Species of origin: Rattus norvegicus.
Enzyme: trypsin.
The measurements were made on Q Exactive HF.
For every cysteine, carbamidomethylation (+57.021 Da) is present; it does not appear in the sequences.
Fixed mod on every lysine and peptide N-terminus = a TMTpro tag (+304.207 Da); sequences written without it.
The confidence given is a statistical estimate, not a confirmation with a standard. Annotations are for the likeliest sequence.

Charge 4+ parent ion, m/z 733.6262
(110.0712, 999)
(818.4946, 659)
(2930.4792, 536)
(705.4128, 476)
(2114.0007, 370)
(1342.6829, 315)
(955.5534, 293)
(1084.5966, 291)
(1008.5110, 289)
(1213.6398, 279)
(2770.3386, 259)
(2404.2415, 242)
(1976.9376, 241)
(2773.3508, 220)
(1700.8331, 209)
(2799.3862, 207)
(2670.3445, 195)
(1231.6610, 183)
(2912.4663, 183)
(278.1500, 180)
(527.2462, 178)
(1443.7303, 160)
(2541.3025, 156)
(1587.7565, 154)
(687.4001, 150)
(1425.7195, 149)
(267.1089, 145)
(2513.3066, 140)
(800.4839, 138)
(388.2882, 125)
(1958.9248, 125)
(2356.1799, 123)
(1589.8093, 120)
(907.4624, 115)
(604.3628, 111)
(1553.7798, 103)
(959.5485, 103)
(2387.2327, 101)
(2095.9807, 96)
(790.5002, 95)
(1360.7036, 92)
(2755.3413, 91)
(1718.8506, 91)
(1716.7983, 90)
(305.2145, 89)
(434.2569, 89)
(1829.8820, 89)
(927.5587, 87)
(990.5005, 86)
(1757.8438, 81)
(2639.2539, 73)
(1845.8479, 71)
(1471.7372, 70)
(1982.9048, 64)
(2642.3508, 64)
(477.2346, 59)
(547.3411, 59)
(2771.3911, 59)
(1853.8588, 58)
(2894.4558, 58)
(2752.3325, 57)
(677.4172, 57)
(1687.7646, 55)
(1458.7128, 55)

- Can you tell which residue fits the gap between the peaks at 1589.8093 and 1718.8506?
  Gap of 129.0413 observed, consistent with residue mass 129.0426 for glutamate (E).

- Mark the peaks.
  [(527.2462, "y4"), (959.5485, "y5 +K"), (1231.6610, "y8 +GSQ"), (1360.7036, "y9 +E"), (1589.8093, "y11 +TQ"), (1718.8506, "y12 +E"), (1976.9376, "y14 +EE"), (2114.0007, "y15 +H"), (434.2569, "b1 +E"), (547.3411, "b2 +L"), (604.3628, "b3 +G"), (705.4128, "b4 +T"), (818.4946, "b5 +L"), (955.5534, "b6 +H"), (1084.5966, "b7 +E"), (1213.6398, "b8 +E"), (1342.6829, "b9 +E"), (1443.7303, "b10 +T"), (1700.8331, "b12 +QE"), (1757.8438, "b13 +G"), (1471.7372, "y10-NH3"), (1829.8820, "y13-H2O"), (1958.9248, "y14-H2O"), (2095.9807, "y15-H2O"), (687.4001, "b4-H2O"), (800.4839, "b5-H2O"), (1425.7195, "b10-H2O"), (1553.7798, "b11-H2O"), (2387.2327, "b16-H2O"), (677.4172, "a4"), (790.5002, "a5"), (927.5587, "a6"), (267.1089, "internal HE"), (110.0712, "imm H"), (305.2145, "intact tag")]

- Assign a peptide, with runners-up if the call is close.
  {"ELGTLHEEETQEGSQKHEEL": 0.99}

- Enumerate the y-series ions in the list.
  y4, y5, y8, y9, y11, y12, y14 and y15.